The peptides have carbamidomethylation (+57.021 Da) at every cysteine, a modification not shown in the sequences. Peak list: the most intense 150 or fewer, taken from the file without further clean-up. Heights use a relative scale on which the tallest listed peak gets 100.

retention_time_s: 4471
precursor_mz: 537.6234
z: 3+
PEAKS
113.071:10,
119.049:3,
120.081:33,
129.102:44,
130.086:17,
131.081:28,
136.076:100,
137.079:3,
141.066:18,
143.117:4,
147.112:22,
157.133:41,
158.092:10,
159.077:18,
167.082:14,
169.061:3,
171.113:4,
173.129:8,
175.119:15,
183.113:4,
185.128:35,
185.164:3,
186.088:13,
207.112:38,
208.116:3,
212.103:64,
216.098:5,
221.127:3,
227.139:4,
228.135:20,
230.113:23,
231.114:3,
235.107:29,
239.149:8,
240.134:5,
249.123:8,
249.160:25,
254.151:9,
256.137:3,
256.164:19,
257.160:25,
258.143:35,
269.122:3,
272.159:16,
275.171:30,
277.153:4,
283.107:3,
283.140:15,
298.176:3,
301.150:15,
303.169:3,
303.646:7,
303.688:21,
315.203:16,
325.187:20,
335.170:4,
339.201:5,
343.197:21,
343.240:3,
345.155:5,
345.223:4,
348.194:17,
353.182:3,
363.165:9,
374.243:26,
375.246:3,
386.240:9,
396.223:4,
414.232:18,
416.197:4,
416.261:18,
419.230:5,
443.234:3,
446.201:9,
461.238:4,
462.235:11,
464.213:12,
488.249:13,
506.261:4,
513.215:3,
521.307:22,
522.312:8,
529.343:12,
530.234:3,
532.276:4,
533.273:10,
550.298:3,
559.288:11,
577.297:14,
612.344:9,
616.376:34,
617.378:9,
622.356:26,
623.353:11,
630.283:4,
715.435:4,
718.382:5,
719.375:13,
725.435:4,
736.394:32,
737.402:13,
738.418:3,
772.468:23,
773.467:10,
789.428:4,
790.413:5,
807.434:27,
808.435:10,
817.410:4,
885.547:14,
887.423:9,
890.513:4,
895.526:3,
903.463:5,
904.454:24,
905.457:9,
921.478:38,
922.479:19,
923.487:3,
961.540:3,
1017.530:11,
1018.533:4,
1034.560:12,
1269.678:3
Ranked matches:
* ASAIAYINANTFVQK (0.99)
Modifications: none; Chemical formula: C73H115N19O22; Precursor error: +1.2 ppm; Share of listed intensity explained: 74%; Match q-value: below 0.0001; Measured neutral mass: 1609.848 Da; Residues whose order the peaks leave open: A1-S2
Fragment ions: 147.112 y1, 275.171 y2, 374.243 y3, 521.307 y4, 622.356 y5, 736.394 y6, 807.434 y7, 921.478 y8, 461.238 y8++, 1034.560 y9, 159.077 b2, 230.113 b3, 343.197 b4, 414.232 b5, 577.297 b6, 129.102 y1-H2O, 130.086 y1-NH3, 257.160 y2-H2O, 258.143 y2-NH3, 303.169 y5-NH3++, 718.382 y6-H2O, 719.375 y6-NH3, 789.428 y7-H2O, 790.413 y7-NH3, 903.463 y8-H2O, 904.454 y8-NH3, 1017.530 y9-NH3, 141.066 b2-H2O, 212.103 b3-H2O, 325.187 b4-H2O, 396.223 b5-H2O, 559.288 b6-H2O, 131.081 a2, 315.203 a4, 386.240 a5, 157.133 AI-CO internal, 158.092 NA-CO internal, 185.128 AI internal, 186.088 NA internal, 207.112 AY-CO internal, 216.098 NT internal, 221.127 TF-CO internal, 228.135 IN internal, 231.114 TF-H2O internal, 235.107 AY internal, 249.123 TF internal, 249.160 YI-CO internal, 254.151 SAI-H2O internal, 256.164 AIA internal, 272.159 SAI internal, 277.153 YI internal, 345.155 NTF-H2O internal, 363.165 NTF internal, 419.230 AIAY internal, 462.235 AYIN internal, 120.081 imm. F, 136.076 imm. Y, 137.079 imm. Y 13C, 208.116 AY-CO internal 13C, 375.246 y3 13C, 522.312 y4 13C, 623.353 y5 13C, 737.402 y6 13C, 808.435 y7 13C, 905.457 y8-NH3 13C, 922.479 y8 13C, 923.487 y8 13C2, 1018.533 y9-NH3 13C

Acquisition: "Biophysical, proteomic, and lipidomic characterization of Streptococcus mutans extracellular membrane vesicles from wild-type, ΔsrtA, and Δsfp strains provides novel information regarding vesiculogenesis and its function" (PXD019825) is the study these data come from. The sample comes from Streptococcus mutans serotype C. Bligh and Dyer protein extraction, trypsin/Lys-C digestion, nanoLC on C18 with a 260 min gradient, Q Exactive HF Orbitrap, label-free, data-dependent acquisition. The sample: material: cytoplasmic membrane; medium: Terleckyj defined medium; genotype: wild type. Digestion of the proteins employed trypsin. The instrument was Q Exactive HF.